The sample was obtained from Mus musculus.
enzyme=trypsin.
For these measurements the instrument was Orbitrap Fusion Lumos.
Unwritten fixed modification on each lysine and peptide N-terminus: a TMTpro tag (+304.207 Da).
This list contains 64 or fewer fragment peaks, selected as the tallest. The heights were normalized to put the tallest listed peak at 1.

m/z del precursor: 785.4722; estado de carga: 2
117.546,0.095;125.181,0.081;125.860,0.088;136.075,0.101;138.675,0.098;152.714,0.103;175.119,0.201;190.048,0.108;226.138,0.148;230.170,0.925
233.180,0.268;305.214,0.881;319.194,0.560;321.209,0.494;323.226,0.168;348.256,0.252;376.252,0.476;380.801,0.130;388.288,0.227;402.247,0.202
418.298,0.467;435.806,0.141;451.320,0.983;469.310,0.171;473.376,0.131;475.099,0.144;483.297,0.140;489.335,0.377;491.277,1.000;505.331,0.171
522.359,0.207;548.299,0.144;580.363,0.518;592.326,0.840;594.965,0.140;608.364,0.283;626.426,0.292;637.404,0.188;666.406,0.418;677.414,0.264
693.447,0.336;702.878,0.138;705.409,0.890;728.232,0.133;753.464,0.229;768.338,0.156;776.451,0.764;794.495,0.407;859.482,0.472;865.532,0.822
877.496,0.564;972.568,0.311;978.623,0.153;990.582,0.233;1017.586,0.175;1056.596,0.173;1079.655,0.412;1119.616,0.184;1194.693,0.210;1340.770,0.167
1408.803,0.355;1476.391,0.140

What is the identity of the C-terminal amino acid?
Lysine, i.e. K.

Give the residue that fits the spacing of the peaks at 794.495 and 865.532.
Taking the difference yields 71.037, in agreement with alanine (A), residue mass 71.037.

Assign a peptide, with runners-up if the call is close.
ADTIATIEK
Certainty: very strong, 99%

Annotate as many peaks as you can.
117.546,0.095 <?>;125.181,0.081 <?>;125.860,0.088 <?>;136.075,0.101 <?>;138.675,0.098 <?>;152.714,0.103 <?>;175.119,0.201 <?>;190.048,0.108 <?>;226.138,0.148 <?>;230.170,0.925 <?>
233.180,0.268 <?>;305.214,0.881 <whole tag>;319.194,0.560 <?>;321.209,0.494 <?>;323.226,0.168 <?>;348.256,0.252 <a1>;376.252,0.476 <b1>;380.801,0.130 <?>;388.288,0.227 <?>;402.247,0.202 <?>
418.298,0.467 <?>;435.806,0.141 <?>;451.320,0.983 <y1>;469.310,0.171 <?>;473.376,0.131 <?>;475.099,0.144 <?>;483.297,0.140 <?>;489.335,0.377 <?>;491.277,1.000 <b2>;505.331,0.171 <?>
522.359,0.207 <?>;548.299,0.144 <?>;580.363,0.518 <y2>;592.326,0.840 <b3>;594.965,0.140 <?>;608.364,0.283 <?>;626.426,0.292 <?>;637.404,0.188 <?>;666.406,0.418 <?>;677.414,0.264 <a4>
693.447,0.336 <y3>;702.878,0.138 <?>;705.409,0.890 <b4>;728.232,0.133 <?>;753.464,0.229 <?>;768.338,0.156 <?>;776.451,0.764 <b5>;794.495,0.407 <y4>;859.482,0.472 <b6-H2O>;865.532,0.822 <y5>
877.496,0.564 <b6>;972.568,0.311 <b7-H2O>;978.623,0.153 <y6>;990.582,0.233 <b7>;1017.586,0.175 <?>;1056.596,0.173 <?>;1079.655,0.412 <y7>;1119.616,0.184 <b8>;1194.693,0.210 <y8>;1340.770,0.167 <?>
1408.803,0.355 <?>;1476.391,0.140 <?>